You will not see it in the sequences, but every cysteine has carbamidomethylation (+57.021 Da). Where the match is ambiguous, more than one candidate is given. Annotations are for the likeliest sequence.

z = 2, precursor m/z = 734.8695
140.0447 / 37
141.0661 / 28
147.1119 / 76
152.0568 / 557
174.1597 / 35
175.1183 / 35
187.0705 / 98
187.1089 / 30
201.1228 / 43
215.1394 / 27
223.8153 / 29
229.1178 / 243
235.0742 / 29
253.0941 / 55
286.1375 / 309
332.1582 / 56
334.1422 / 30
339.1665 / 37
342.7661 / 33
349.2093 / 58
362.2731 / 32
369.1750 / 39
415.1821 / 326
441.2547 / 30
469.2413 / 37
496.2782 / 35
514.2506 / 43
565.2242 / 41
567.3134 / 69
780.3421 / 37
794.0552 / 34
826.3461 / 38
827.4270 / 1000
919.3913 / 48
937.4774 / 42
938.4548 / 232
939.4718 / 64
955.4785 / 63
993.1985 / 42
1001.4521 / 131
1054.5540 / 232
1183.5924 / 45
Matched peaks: y1 +K at 147.11, y3 +TT at 349.21, y4 +F at 496.28, y5 +A at 567.31, y7 +PY at 827.43, y8 +Q at 955.48, y9 +V at 1054.55, y10 +E at 1183.59, b2 +AD at 187.07, b3 +V at 286.14, b4 +E at 415.18, b5 +V at 514.25, y8-H2O at 937.48, y8-NH3 at 938.45, y8-H2O++ at 469.24, internal VE-CO at 201.12, internal VE at 229.12, internal PYA at 332.16
Plausible peptides: {"ADVEVQPYAFTTK": "99%"}
PTMs: none
Elemental formula: C67H101N15O22
Calculated monoisotopic mass: 1467.7246 Da
Precursor error: -0.1 ppm
Bonds covered: 9 of 12
From protein: Nucleolar GTP-binding protein 1 (nog-1, O44411)
Location: 192-204
Taxon: Caenorhabditis elegans
Measured neutral mass: 1467.724 Da

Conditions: The sample material stems from Caenorhabditis elegans. Whole-worm lysate pulldown with biotinylated modified RNA baits; TCEP reduction, iodoacetamide alkylation, Lys-C/trypsin digestion, C18 desalting; nano RP-LC (50 cm EASY-Spray C18, 4 h gradient) on Q Exactive, DDA top-15 HCD; MaxQuant, iBAQ. Sample conditions: material: whole worm lysate, RNA bait pulldown; time: gravid adult; medium: NGM plates with E. coli HB101. Proteolytic enzyme: trypsin. Tandem mass spectra were obtained on Q Exactive. Peaks come from MaxQuant's processed lists, in which most multiply charged fragments are given as 1+.